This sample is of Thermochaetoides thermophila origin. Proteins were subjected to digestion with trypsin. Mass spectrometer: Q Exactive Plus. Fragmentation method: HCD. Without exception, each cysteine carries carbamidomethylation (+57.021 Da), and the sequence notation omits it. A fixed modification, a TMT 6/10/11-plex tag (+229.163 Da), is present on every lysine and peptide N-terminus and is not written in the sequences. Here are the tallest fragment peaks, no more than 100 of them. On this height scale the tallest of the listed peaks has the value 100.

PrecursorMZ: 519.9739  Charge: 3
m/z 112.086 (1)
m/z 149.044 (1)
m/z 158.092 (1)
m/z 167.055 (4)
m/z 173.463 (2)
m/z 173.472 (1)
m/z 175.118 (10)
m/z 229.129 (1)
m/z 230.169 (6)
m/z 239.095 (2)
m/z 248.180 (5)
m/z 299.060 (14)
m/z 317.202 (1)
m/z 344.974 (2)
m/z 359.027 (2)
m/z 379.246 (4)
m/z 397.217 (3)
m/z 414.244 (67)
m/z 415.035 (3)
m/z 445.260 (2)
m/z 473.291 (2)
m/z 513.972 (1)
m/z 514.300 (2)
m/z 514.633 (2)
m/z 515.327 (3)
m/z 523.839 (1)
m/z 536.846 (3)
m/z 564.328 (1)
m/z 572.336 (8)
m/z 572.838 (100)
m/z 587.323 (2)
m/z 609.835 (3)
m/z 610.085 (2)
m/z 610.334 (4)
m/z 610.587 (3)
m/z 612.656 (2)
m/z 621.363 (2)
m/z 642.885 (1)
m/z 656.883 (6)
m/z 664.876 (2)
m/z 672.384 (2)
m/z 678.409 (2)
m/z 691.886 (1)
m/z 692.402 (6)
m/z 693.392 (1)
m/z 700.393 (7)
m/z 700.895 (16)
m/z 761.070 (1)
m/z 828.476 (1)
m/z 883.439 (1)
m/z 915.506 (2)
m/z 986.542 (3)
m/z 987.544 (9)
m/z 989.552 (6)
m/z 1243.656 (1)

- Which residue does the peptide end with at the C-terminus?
  That is arginine (R).

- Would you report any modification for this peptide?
  Nope.

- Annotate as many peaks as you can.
  175.118	y1 +R
414.244	y4 +PAA
317.202	b1 +S
445.260	b2 +Q
672.384	b4 +QV
515.327	b5 2+ +K
572.838	b6 2+ +D
621.363	b7 2+ +P
656.883	b8 2+ +A
692.402	b9 2+ +A
158.092	y1-NH3
229.129	y2-NH3
397.217	y4-NH3
564.328	b6-NH3 2+
513.972	prec-H2O 3+
514.300	prec-NH3 3+
473.291	internal-KD
112.086	immonium R-NH3
230.169	tag ion
514.633	prec-NH3 3+ iso1

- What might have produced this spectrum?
  SQQVKDPAAR (confidence 0.99)

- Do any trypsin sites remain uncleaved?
  Cleavage did not occur after K5; the total is 1.

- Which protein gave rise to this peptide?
  T-complex protein 1 subunit epsilon (CTHT_0044220, G0S918, Chaetomium thermophilum), residues 485 to 494.

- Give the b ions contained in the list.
  b1, b2, b4, b5, b6, b7, b8 and b9.

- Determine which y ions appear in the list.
  y1 and y4.